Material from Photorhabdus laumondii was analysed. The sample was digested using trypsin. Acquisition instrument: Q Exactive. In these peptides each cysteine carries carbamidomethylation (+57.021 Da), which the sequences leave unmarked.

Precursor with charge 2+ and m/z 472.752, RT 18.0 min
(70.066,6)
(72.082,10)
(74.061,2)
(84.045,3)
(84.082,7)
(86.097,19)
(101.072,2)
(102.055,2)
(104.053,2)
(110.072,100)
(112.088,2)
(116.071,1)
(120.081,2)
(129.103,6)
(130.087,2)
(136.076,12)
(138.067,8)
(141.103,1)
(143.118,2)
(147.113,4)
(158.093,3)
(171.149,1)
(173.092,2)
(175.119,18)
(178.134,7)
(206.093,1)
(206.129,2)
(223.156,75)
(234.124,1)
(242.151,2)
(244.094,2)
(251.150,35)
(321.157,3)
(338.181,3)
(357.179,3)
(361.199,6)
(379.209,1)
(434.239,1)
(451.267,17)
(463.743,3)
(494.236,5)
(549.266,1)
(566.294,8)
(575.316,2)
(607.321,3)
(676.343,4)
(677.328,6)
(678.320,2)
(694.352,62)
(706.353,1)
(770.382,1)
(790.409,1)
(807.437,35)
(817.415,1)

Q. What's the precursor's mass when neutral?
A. From (m/z − 1.00728) × 2 we get 943.489 Da.

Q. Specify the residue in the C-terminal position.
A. Residue: arginine (R).

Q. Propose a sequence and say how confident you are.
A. HIQDLYR
Chance of being right: 0.99

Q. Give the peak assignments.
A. immonium Q-NH3 = 84.05 | immonium L/I = 86.10 | immonium Q = 101.07 | immonium H = 110.07 | immonium R-NH3 = 112.09 | immonium Y = 136.08 | y(1)-NH3 = 158.09 | y(1) = 175.12 | a(2) = 223.16 | internal IQ = 242.15 | internal QD = 244.09 | b(2) = 251.15 | y(2)-NH3 = 321.16 | y(2) = 338.18 | internal IQD = 357.18 | b(3)-H2O = 361.20 | b(3) = 379.21 | y(3)-NH3 = 434.24 | y(3) = 451.27 | precursor-H2O(2+) = 463.74 | b(4) = 494.24 | y(4)-NH3 = 549.27 | y(4) = 566.29 | b(5) = 607.32 | y(5)-H2O = 676.34 | y(5)-NH3 = 677.33 | y(5)-NH3 13C = 678.32 | y(5) = 694.35 | b(6) = 770.38 | y(6)-NH3 = 790.41 | y(6) = 807.44

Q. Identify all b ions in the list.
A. b2, b3, b4, b5 and b6.

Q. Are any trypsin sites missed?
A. It has none.

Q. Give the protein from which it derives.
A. Histidinol-phosphatase (GPY51_12165, A0A6L9JS84), residues 674 to 680.

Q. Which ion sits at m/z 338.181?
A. The peak at m/z 338.181 is assigned to y(2), which represents the last 2 residues (YR), charge 1+.